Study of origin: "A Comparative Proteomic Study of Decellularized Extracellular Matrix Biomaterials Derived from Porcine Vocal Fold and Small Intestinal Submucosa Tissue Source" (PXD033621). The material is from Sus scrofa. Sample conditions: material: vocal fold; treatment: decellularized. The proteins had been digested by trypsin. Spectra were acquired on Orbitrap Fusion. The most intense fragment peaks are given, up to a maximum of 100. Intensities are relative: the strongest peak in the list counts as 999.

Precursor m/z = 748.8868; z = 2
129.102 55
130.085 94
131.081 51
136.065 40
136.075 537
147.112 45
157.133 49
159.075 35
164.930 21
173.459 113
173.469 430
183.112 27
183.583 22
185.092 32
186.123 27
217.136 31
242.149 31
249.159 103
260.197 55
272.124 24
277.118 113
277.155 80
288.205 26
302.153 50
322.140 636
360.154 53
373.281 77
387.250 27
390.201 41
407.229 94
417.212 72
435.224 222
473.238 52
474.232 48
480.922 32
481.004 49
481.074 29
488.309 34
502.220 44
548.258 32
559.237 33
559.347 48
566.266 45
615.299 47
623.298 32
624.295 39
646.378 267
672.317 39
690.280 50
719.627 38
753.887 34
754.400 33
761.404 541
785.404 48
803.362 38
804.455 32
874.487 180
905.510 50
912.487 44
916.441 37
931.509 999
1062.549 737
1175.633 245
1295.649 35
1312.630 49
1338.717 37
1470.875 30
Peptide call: SAYLMGLN(deam)SADLLK
Match probability: 0.99
Modified residues: deamidation on N8
Chemical formula: C66H109N15O22S
Share of listed intensity explained: 72%
Precursor neutral mass: 1495.759 Da
Assigned peaks: {"129.102": "y1-H2O", "130.085": "y1-NH3", "131.081": "a2", "136.075": "Imm-Y", "147.112": "y1", "159.075": "b2", "249.159": "int. YL-CO", "260.197": "y2", "277.155": "int. YL", "302.153": "int. LMG", "322.140": "b3", "373.281": "y3", "407.229": "a4", "417.212": "b4-H2O", "435.224": "b4", "488.309": "y4", "548.258": "b5-H2O", "559.347": "y5", "566.266": "b5", "646.378": "y6", "761.404": "y7", "874.487": "y8", "931.509": "y9", "1062.549": "y10", "1175.633": "y11"}